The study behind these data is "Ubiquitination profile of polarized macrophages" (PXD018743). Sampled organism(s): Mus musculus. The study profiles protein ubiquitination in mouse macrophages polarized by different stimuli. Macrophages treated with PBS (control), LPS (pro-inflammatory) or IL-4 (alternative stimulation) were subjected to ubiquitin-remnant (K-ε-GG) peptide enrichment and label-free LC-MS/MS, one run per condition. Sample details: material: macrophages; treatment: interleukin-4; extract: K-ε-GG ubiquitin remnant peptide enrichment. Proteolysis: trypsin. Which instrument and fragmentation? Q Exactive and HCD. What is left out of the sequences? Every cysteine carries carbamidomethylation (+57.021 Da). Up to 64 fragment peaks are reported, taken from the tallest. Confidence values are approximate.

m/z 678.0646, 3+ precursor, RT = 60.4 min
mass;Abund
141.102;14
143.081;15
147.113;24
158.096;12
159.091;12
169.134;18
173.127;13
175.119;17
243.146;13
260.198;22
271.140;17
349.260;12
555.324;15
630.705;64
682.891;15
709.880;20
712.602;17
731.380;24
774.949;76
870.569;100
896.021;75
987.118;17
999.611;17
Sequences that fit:
* AAVK(gg)ALLDHEPSTLVIIK: 99%
Monoisotopic mass: 2031.1728 Da | Cleavages seen: 9 of 17 | Protein match: Neurexophilin and PC-esterase domain family, member 5 (Nxpe5, E0CX47) | Position in protein: 476-493 | Taxon: Mus musculus | Observed mass: 2031.172 Da
Interpreted peaks: 147.113 y1+, 260.198 y2+, 870.569 y8+, 999.611 y9+, 682.891 y12++, 774.949 y14++, 896.021 y15++, 630.705 y16+++, 143.081 b2+, 555.324 b5+